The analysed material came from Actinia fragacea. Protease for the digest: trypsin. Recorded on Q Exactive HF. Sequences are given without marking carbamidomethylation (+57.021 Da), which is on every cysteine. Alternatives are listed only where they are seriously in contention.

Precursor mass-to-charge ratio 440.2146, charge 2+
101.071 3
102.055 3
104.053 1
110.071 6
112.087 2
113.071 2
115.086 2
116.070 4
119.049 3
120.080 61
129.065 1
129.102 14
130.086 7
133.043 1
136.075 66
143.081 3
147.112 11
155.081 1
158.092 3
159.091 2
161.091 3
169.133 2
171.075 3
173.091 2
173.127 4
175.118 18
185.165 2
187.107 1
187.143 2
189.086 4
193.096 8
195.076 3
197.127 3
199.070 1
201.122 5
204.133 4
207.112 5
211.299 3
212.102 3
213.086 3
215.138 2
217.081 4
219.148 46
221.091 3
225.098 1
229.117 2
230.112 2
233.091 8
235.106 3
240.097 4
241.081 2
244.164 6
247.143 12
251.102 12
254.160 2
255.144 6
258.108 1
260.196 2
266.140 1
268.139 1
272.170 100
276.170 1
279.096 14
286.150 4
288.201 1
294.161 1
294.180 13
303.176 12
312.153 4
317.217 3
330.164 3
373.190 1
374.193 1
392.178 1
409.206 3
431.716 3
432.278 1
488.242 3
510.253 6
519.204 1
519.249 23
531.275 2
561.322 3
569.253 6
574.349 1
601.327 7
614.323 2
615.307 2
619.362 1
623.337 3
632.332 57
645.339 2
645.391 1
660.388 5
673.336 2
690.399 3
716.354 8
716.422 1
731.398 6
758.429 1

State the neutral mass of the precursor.
Applying (m/z − 1.00728) × 2 yields 878.415 Da.

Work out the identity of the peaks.
112.09 Imm-R-NH3, 136.08 Imm-Y, 158.09 y(1)-NH3, 175.12 y(1), 251.10 a(2), 254.16 y(2)-H2O, 255.14 y(2)-NH3, 272.17 y(2), 279.10 b(2), 312.15 int DIT-H2O, 330.16 int DIT, 392.18 b(3), 488.24 y(4), 601.33 y(5), 716.35 y(6)

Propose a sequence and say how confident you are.
YDITDPR (prob. 95%)

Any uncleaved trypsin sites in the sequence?
None.